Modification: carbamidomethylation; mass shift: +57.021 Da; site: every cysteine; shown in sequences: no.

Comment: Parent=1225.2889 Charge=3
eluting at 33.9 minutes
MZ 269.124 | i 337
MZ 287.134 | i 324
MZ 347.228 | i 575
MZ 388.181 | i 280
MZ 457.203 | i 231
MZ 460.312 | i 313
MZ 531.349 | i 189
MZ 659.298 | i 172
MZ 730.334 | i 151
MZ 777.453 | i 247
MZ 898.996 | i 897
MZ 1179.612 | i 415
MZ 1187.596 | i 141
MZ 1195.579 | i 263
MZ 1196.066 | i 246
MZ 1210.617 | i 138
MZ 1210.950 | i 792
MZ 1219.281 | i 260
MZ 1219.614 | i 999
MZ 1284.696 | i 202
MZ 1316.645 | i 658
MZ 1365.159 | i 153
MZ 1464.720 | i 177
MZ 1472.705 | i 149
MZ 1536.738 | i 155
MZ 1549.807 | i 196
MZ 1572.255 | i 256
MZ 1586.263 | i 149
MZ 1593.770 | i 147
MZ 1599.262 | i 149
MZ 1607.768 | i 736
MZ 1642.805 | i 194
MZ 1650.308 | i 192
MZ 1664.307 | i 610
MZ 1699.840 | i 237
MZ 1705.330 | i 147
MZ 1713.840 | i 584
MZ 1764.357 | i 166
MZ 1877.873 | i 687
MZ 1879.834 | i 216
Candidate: none found
Neutral mass: 3672.845 Da

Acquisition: The sample comes from Homo sapiens. Sample conditions: material: cell lysate GST pull-down; extract: GST affinity purification, tryptic peptides. The proteins were cleaved with trypsin. MS2 spectra: HCD, acquired on Q Exactive.